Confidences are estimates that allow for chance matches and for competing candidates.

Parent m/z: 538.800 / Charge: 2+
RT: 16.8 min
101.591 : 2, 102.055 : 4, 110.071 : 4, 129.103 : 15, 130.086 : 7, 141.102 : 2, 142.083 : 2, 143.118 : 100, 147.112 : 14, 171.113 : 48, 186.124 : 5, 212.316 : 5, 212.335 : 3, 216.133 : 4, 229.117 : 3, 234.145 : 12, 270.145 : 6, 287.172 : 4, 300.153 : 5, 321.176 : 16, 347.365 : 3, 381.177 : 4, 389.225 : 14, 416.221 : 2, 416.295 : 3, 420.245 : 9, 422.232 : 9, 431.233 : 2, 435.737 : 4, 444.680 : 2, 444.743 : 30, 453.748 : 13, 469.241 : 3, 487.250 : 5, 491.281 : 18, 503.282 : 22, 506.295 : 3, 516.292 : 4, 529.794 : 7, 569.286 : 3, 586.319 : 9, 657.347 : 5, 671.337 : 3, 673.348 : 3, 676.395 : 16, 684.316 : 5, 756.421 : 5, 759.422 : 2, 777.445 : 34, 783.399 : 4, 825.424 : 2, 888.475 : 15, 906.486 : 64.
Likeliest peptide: AVETK[Carbamidomethyl]AVSSK
How sure: 90%
Mods: carbamidomethylation on K5
Molecular formula: C45H81N13O17
Theoretical neutral mass: 1075.5873 Da
Intensity explained: 87%
Observed mass: 1075.585 Da
Order not shown by the fragments: none
Fragment assignments:
- 102.055: imm. E
- 129.103: y1-H2O
- 130.086: y1-NH3
- 143.118: a2
- 147.112: y1
- 171.113: b2
- 216.133: y2-H2O
- 229.117: internal-VE
- 234.145: y2
- 287.172: internal-TK[Carbamidomethyl]
- 300.153: b3
- 321.176: y3
- 389.225: y7(2+)
- 420.245: y4
- 422.232: b8(2+)
- 444.743: y8-H2O(2+)
- 453.748: y8(2+)
- 487.250: internal-ETK[Carbamidomethyl]A
- 491.281: y5
- 503.282: y9(2+)
- 529.794: p-H2O(2+)
- 569.286: b5-NH3
- 586.319: b5
- 657.347: b6
- 676.395: y6
- 756.421: b7
- 777.445: y7
- 888.475: y8-H2O
- 906.486: y8

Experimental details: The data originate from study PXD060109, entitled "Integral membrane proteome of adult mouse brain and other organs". Taxon: Mus musculus. Conditions of this sample: genotype: wild type; material: skeletal muscle; extract: integral membrane fraction (carbonate-extracted); time: adult. Digestion of the proteins employed trypsin.